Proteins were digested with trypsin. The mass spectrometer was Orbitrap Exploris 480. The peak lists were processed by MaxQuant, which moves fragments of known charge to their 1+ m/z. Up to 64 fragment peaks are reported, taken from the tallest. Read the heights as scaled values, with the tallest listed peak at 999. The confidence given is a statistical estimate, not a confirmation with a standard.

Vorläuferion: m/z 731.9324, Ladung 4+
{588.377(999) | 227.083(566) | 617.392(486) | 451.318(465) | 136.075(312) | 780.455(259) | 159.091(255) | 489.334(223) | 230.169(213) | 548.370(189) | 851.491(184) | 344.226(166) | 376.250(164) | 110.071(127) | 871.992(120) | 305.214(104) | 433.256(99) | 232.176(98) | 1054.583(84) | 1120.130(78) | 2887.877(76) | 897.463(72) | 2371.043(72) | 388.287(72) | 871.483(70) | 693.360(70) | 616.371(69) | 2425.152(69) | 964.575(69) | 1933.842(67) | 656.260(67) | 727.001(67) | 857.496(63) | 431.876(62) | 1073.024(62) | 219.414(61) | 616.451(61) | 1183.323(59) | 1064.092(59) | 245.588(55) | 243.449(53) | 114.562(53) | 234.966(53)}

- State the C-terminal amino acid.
  Lysine, symbol K.

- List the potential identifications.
  1. [TMTpro]-AIQYAIDNDK[TMTpro]PSVTIVHK[TMTpro] - almost certain, 99%

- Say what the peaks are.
  588.377  y2
617.392  b3
451.318  y1
136.075  imm(Y)
780.455  b4
489.334  b2
851.491  b5
344.226  y3++
376.250  b1
110.071  imm(H)
305.214  tag ion
1054.583  b14-NH3++
964.575  b6

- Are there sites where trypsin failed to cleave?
  No missed sites.

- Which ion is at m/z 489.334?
  It is b2 at m/z 489.334: the first 2 residues (AI), charge 1+.

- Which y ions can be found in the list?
  y1, y2 and y3.

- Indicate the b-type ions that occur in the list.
  b1, b2, b3, b4, b5 and b6.